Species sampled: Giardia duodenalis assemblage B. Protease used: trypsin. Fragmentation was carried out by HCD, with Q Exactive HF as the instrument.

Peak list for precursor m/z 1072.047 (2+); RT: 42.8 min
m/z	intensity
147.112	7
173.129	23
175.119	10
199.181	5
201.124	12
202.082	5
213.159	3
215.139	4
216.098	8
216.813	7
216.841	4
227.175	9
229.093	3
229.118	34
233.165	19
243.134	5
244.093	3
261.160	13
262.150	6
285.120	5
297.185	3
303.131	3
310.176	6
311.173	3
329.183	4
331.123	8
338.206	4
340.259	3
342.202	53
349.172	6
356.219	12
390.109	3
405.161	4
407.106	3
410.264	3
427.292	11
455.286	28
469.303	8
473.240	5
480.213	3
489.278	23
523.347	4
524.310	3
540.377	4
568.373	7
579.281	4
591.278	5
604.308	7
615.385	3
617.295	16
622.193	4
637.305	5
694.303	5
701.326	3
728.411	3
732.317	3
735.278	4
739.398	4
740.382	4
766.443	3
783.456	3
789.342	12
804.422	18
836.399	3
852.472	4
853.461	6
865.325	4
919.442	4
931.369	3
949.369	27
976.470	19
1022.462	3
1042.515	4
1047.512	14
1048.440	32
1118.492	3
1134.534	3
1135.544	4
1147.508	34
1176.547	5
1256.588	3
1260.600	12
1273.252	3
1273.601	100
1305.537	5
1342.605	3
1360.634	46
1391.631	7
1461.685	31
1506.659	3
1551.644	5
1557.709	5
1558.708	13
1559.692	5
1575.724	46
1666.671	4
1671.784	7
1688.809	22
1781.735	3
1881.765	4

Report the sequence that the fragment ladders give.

The precursor sits at m/z 1072.047 with charge 2+, so the neutral mass is 2142.079 Da.

y ions: C-terminus first, starting mass water plus a proton (19.018):
y1 175.119: +156.101 = R
y2 262.150: +87.031 = S
y4 489.278: +227.128 = a gap (could be A + R, or L/I + N, or Q + V, in either order)
y5 604.308: +115.030 = D
y7 804.422: +200.114 = a gap (could be L/I + S, or T + V, in either order)
y8 919.442: +115.020 = D
y9 976.470: +57.028 = G
y10 1047.512: +71.042 = A
y11 1176.547: +129.035 = E
y12 1273.601: +97.054 = P
y13 1360.634: +87.033 = S
y14 1461.685: +101.051 = T
y15 1575.724: +114.039 = N
y16 1688.809: +113.085 = L/I
Subtract the last y ion from the whole peptide (MH+): 454.28 = unidentified residues

b series, read from the N-terminus, beginning at a proton (1.007):
b2 229.118: +228.111 = a gap (could be D + L/I, or E + V, or M + P, in either order)
b3 342.202: +113.084 = L/I
b4 455.286: +113.084 = L/I
b5 568.373: +113.087 = L/I
b7 783.456: +215.083 = a gap (could be N + T, or Q + S, in either order)

From these steps alone: [gap 228.111]LLLNTSPEAGD[gap 200.114]D[gap 227.128]SR. Leu and Ile weigh the same, so both are written L.

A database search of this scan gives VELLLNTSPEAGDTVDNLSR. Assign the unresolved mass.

VE accounts for the 228.111 gap (calc. 228.111).
TV accounts for the 200.114 gap (calc. 200.116).
NL accounts for the 227.128 gap (calc. 227.127).
Peptide mass: 2142.080 Da (calculated).

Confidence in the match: 99%
Annotation: 175.119 = y1, 199.181 = LL-CO internal, 201.124 = a2, 215.139 = EL-CO internal, 216.098 = NT internal, 227.175 = LL internal, 229.118 = b2, 243.134 = EL internal, 244.093 = AGD internal, 262.150 = y2, 285.120 = NTS-H2O internal, 303.131 = NTS internal, 311.173 = LNT-H2O internal, 329.183 = LNT internal, 338.206 = ELL-H2O internal, 340.259 = LLL internal, 342.202 = b3, 356.219 = ELL internal, 427.292 = a4, 455.286 = b4, 469.303 = ELLL internal, 489.278 = y4, 540.377 = a5, 568.373 = b5, 604.308 = y5, 637.305 = y12(2+), 783.456 = b7, 804.422 = y7, 836.399 = y16-NH3(2+), 853.461 = b8-NH3, 919.442 = y8, 976.470 = y9, 1047.512 = y10, 1176.547 = y11, 1273.601 = y12, 1360.634 = y13, 1461.685 = y14, 1557.709 = y15-H2O, 1558.708 = y15-NH3, 1575.724 = y15, 1671.784 = y16-NH3, 1688.809 = y16
Apparently also in the isolation window: FITNDC[Carbamidomethyl]MIVVC[Carbamidomethyl]GDGSYYK, charge 2, m/z 1071.47; its peaks: 147.112 = y1, 261.160 = b2, 310.176 = y2, 473.240 = y3, 591.278 = b5, 617.295 = y5, 732.317 = y6, 789.342 = y7, 949.369 = y8, 1048.440 = y9, 1147.508 = y10, 1260.600 = y11, 1391.631 = y12